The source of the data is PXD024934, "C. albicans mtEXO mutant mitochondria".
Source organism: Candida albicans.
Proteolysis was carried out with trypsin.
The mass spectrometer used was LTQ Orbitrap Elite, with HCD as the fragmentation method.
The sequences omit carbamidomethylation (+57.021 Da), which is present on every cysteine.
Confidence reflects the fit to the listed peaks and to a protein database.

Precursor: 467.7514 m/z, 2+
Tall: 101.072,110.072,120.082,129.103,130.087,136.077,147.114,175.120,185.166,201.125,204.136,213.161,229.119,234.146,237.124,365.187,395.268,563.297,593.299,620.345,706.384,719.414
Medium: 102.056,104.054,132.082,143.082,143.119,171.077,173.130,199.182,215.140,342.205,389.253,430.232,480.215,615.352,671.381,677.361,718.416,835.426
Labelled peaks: 147.114 -> y1+ +K; 234.146 -> y2+ +S; 365.187 -> y3+ +M; 480.215 -> y4+ +D; 593.299 -> y5+ +L; 706.384 -> y6+ +I; 835.426 -> y7+ +E; 229.119 -> b2+ +VE; 342.205 -> b3+ +I; 129.103 -> y1-H2O+; 130.087 -> y1-NH3+; 201.125 -> a2+; 102.056 -> Imm-E; 104.054 -> Imm-M
Rank 1: VEILDMSK
Conf.: near certain
Mods: none | Chemical formula: C40H71N9O14S | Error: +4.4 ppm | Bonds covered: 7 of 7 | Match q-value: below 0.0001 | Protein match: K Homology domain-containing protein (CAALFM_C111860WA, A0A1D8PF90) | Residues: 407-414